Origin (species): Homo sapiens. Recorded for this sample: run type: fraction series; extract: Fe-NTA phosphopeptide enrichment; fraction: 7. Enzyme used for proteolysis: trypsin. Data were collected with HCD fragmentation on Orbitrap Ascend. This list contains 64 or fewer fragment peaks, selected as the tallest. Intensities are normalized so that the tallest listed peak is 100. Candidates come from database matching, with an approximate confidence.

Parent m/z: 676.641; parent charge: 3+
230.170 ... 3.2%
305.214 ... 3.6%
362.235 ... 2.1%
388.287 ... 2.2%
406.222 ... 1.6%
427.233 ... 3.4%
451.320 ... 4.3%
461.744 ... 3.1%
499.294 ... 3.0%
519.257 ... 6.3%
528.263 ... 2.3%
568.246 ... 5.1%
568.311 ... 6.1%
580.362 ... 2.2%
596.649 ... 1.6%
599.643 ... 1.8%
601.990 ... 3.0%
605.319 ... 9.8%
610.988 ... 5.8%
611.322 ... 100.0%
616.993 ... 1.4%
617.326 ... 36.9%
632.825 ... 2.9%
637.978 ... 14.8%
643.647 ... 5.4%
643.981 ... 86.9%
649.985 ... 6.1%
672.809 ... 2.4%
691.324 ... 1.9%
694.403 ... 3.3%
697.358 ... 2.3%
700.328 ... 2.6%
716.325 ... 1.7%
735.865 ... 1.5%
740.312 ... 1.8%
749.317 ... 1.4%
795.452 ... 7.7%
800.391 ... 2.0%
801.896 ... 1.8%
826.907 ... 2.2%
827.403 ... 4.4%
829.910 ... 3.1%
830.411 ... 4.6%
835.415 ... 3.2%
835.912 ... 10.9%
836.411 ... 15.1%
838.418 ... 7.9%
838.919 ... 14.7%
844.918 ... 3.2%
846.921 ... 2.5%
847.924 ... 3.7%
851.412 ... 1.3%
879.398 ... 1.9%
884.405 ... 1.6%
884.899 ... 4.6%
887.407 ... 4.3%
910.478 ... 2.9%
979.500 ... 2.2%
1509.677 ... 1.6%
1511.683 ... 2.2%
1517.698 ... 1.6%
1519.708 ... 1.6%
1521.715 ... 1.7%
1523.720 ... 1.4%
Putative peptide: [TMTpro]-GHS[Phospho]ERS[Phospho]DTNEK[TMTpro] (99%)
Calculated mass: 2026.9008 Da
Intensity explained: 31%
Bond coverage: 7 of 10
From protein: NK-tumor recognition protein (NKTR, P30414)
Taxon: Homo sapiens
Observed mass: 2026.901 Da
Stretches of unproven order: S3-S6
What each peak is: 305.214 -> whole tag | 362.235 -> b1 | 427.233 -> b5-H3PO4 2+ | 451.320 -> y1 | 499.294 -> b2 | 568.246 -> b7-H3PO4 2+ | 568.311 -> b3-H3PO4 | 580.362 -> y2 | 632.825 -> y8-H3PO4 2+ | 643.981 -> precursor-H3PO4 3+ | 672.809 -> y8-H2O 2+ | 694.403 -> y3 | 697.358 -> b4-H3PO4 | 716.325 -> y9-H3PO4 2+ | 740.312 -> b10-H3PO4 2+ | 795.452 -> y4 | 910.478 -> y5 | 979.500 -> y6-H3PO4